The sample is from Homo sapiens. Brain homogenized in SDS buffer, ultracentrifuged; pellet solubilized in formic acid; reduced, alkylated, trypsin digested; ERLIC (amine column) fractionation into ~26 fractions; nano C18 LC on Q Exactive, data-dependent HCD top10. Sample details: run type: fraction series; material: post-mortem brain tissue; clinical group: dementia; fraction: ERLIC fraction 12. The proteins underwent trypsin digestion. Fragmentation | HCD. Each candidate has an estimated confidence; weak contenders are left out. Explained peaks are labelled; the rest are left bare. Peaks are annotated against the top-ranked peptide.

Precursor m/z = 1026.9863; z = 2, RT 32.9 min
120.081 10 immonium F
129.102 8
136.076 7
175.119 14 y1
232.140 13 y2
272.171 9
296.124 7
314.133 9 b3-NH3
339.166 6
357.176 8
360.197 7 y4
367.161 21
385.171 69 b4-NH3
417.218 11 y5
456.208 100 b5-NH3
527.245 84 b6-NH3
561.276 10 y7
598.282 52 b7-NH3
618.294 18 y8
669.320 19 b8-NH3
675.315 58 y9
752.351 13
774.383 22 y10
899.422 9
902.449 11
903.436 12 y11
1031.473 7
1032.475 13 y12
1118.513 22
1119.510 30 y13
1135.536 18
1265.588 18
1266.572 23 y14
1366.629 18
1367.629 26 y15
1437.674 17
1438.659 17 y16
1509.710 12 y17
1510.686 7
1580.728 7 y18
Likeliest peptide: QTTAAAAATFSEQ(+0.98)VGGGSGGAGR
Reliability: moderate
Next best: Q(+0.98)TTAAAAATFSEQVGGGSGGAGR - very low
The peaks do not settle the modification site.
Species: Homo sapiens
Measured neutral mass: 2051.958 Da